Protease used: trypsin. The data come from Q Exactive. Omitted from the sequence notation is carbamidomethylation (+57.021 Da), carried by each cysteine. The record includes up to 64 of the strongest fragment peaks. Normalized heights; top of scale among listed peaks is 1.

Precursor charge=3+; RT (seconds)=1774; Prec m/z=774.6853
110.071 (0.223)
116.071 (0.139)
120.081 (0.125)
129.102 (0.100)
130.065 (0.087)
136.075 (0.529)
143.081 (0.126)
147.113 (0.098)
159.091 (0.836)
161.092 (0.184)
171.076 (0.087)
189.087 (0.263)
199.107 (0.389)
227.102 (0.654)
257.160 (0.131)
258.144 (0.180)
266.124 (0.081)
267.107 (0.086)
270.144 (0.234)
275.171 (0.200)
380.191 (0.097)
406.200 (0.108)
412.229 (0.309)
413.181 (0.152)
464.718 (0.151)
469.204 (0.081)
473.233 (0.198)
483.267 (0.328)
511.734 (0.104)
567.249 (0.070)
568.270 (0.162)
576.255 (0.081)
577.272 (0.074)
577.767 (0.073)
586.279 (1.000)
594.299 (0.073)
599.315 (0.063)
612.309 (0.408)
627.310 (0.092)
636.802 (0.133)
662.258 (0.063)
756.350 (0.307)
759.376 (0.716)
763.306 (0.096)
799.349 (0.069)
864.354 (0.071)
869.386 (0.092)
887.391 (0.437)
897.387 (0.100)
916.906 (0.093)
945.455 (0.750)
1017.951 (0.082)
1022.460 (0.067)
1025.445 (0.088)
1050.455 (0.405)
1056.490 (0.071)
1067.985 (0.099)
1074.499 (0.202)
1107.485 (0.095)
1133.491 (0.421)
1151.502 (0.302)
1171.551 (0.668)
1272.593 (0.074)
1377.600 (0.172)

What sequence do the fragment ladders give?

With a charge of 3+, the precursor at m/z 774.6853 amounts to 2321.034 Da as a neutral molecule.

Take water plus a proton (19.018) as the start and read the y series from the C-terminus:
y1 147.113: +128.095 = K
y2 275.171: +128.058 = Q
y3 412.229: +137.058 = H
y4 483.267: +71.038 = A
y5 612.309: +129.042 = E
y6 759.376: +147.067 = F
y7 945.455: +186.079 = W
y8 1074.499: +129.044 = E
y9 1171.551: +97.052 = P
y10 1272.593: +101.042 = T
From the final y ion to the whole peptide (MH+): 1049.45 = a gap (residues unknown)

b series | from N-terminus | start H+ (1.007):
b2 189.087: +188.080 = perhaps G + M, or S + T (order unknown)
b? 627.310: +438.223 = a gap (residues unknown)
b? 756.350: +129.040 = E
b? 887.391: +131.041 = M
b? 1050.455: +163.064 = Y
b? 1151.502: +101.047 = T
b? 1377.600: +226.098 = perhaps E + P (order unknown)

That gives {188.080}{438.223}EMYTPEWFEAHQK; these steps do not settle the rest.

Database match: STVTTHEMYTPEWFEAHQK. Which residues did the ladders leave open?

The gap of 188.080 is ST, calculated 188.080.
The gap of 438.223 is VTTH, calculated 438.223.
The peptide's calculated mass is 2321.042 Da.

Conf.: 99%
Peak annotations: 586.279 y9²⁺, 159.091 W immonium, 945.455 y7, 759.376 y6, 1171.551 y9, 227.102 int. PE, 136.075 Y immonium, 887.391 b8, 1133.491 b10-H2O, 612.309 y5, 1050.455 b9, 199.107 int. TP, 483.267 y4, 412.229 y3, 756.350 b7, 1151.502 b10, 189.087 b2, 270.144 b3-H2O, 110.071 H immonium, 1074.499 y8, 275.171 y2, 473.233 y7²⁺, 161.092 a2, 258.144 y2-NH3, 1377.600 b12, 413.181 int. PEW, 464.718 y7-NH3²⁺, 636.802 y10²⁺, 257.160 y2-H2O, 120.081 F immonium, 129.102 y1-H2O, 147.113 y1, 380.191 y6²⁺, 916.906 y14²⁺, 869.386 b8-H2O, 627.310 b6, 171.076 b2-H2O, 267.107 int. HE, 1017.951 y16²⁺, 576.255 b10²⁺, 469.204 int. TTHE, 266.124 int. HQ, 577.272 y9-H2O²⁺, 1272.593 y10, 577.767 y9-NH3²⁺, 594.299 y5-H2O, 1056.490 y8-H2O, 567.249 b10-H2O²⁺, 1022.460 a9, 599.315 a6